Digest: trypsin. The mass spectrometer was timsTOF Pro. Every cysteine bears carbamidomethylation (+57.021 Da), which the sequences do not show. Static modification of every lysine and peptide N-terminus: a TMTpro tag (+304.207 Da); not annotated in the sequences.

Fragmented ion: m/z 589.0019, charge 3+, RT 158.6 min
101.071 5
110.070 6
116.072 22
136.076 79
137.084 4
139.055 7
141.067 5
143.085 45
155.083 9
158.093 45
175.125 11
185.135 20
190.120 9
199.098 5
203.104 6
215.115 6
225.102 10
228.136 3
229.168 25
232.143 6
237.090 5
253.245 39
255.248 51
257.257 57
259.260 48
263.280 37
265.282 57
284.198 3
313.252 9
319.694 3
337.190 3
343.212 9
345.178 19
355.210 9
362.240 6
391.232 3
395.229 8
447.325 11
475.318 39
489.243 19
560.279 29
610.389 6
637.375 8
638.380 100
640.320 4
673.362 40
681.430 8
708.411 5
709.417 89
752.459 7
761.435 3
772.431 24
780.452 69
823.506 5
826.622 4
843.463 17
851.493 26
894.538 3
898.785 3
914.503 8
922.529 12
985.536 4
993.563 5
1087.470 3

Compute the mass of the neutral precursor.
In daltons, 1763.984, from (m/z − 1.00728) × 3.

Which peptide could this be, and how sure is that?
#1 GLYAAAAAVLAGAEGR | 99%

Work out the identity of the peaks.
y2	232.143
y5	489.243
y6	560.279
y7	673.362
y7^2	337.190
y8	772.431
y9	843.463
y10	914.503
y11	985.536
b1	362.240
b2	475.318
b3	638.380
b4	709.417
b5	780.452
b6	851.493
b7	922.529
b8	993.563
y1-NH3	158.093
y2-NH3	215.115
a2	447.325
a3	610.389
a5	752.459
a7	894.538
internal AVL	284.198
Y immonium	136.076

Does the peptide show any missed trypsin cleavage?
No missed cleavages.

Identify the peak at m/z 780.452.
At m/z 780.452 the ion is b5, which denotes the first 5 residues (GLYAA), charge 1+.